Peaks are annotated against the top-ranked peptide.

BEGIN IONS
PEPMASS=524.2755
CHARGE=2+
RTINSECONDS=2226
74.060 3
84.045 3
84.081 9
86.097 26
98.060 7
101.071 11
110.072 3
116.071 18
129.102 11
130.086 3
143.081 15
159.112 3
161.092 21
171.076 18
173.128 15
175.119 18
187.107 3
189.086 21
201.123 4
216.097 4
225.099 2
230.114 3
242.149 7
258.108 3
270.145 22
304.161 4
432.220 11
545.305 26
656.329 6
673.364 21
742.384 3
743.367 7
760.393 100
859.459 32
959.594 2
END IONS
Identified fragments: imm(T) (74.060) | imm(E-H2O) (84.045) | imm(L/I) (86.097) | imm(Q) (101.071) | int(VS-CO) (159.112) | a2 (161.092) | b2-H2O (171.076) | int(TV-CO) (173.128) | y1 (175.119) | int(VS) (187.107) | b2 (189.086) | int(TV) (201.123) | int(SQ) (216.097) | int(QE-CO) (230.114) | int(QL) (242.149) | int(QE) (258.108) | b3-H2O (270.145) | y2 (304.161) | y3 (432.220) | y4 (545.305) | y5 (673.364) | y6-H2O (742.384) | y6-NH3 (743.367) | y6 (760.393) | y7 (859.459)
Assignment: STVSQLQER - 99%
Modifications: none; Formula: C42H74N14O17; Monoisotopic mass: 1046.5356 Da; Mass error: +0.8 ppm; Bond coverage: 7 of 8; Neutral mass: 1046.536 Da; Peptide ends: one end was not made by the enzyme; Residues whose order the peaks leave open: S1-T2

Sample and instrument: Cleaved with trypsin. The data come from Q Exactive Plus.